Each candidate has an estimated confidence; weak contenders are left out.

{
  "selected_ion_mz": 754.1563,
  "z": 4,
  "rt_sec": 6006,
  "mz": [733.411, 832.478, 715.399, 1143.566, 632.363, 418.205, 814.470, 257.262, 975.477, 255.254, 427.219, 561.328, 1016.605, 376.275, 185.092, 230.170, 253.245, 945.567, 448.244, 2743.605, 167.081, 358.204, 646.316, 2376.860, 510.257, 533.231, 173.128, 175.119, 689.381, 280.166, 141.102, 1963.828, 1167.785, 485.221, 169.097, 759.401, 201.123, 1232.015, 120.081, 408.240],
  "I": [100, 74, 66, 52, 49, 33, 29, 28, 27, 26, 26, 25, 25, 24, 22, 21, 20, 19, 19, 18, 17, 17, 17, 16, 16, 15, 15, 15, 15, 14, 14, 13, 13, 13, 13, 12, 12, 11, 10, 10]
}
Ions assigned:
y1 +R: 175.12
y3 +NE: 418.21
y4 +D: 533.23
y5 +L: 646.32
y6 +L: 759.40
y8 +SE: 975.48
y10 +PA: 1143.57
b2 +[+229.1629]-MS: 448.24
b3 +L: 561.33
b4 +A: 632.36
b5 +T: 733.41
b6 +V: 832.48
b7 +I: 945.57
b8 +A: 1016.61
b5-H2O: 715.40
b6-H2O: 814.47
internal AP-CO: 141.10
internal PS-H2O: 167.08
internal AP: 169.10
internal SL-CO: 173.13
internal PS: 185.09
internal SL: 201.12
internal PSLE: 427.22
cleaved tag: 230.17
Peptide: [+229.1629]-MSLATVIAPSLETVVEPASELLDNER - 99%
Formula: C128[13C]4H222N31[15N]O45S; Monoisotopic mass: 3012.5892 Da; Precursor mass error: +2.3 ppm; Share of listed intensity explained: 73%; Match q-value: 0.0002; Observed mass: 3012.596 Da; Residues the ladder does not order: M1-S2, P9-E16, P17-A18, S19-E20, N24-E25

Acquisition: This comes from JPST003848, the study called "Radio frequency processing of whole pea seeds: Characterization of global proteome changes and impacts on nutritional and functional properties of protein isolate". In terms of species, the sample is from Lathyrus oleraceus subsp. oleraceus. The sample: material: seed protein isolate. Cleaved with trypsin. Instrument for these spectra: Q Exactive.